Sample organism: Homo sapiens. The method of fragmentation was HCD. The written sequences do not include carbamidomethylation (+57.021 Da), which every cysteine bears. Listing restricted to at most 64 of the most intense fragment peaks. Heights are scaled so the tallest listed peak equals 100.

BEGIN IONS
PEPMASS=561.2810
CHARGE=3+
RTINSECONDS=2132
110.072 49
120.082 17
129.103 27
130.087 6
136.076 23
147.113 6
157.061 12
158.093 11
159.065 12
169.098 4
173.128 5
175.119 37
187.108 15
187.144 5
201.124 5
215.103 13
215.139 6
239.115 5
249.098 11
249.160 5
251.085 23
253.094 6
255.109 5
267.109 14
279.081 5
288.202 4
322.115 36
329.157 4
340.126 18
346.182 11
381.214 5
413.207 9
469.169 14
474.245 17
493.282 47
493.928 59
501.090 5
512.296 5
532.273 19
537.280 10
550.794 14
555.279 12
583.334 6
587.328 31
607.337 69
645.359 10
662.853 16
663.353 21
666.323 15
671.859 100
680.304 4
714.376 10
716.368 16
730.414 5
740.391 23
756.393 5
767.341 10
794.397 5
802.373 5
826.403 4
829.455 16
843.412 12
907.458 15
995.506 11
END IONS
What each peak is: {"175.119": "y1+", "346.182": "y3+", "474.245": "y4+", "587.328": "y5+", "716.368": "y6+", "829.455": "y7+", "493.282": "y8++", "550.794": "y9++", "607.337": "y10++", "671.859": "y11++", "740.391": "y12++", "493.928": "y12+++", "532.273": "y13+++", "340.126": "b3+", "469.169": "b4+", "158.093": "y1-NH3+", "329.157": "y3-NH3+", "662.853": "y11-H2O++", "322.115": "b3-H2O+", "555.279": "precursor-H2O+++", "239.115": "internal HE-CO", "249.098": "internal HE-H2O", "253.094": "internal DH", "267.109": "internal HE", "110.072": "imm(H)", "663.353": "y11-H2O++ 13C"}
Call: SDHEIDRLELQNGR, probability 0.99
Error: +1.9 ppm; Protein: Tumor necrosis factor receptor superfamily member 1A (TNFRSF1A, P19438); Measured neutral mass: 1680.821 Da; Stretches of unproven order: N12-G13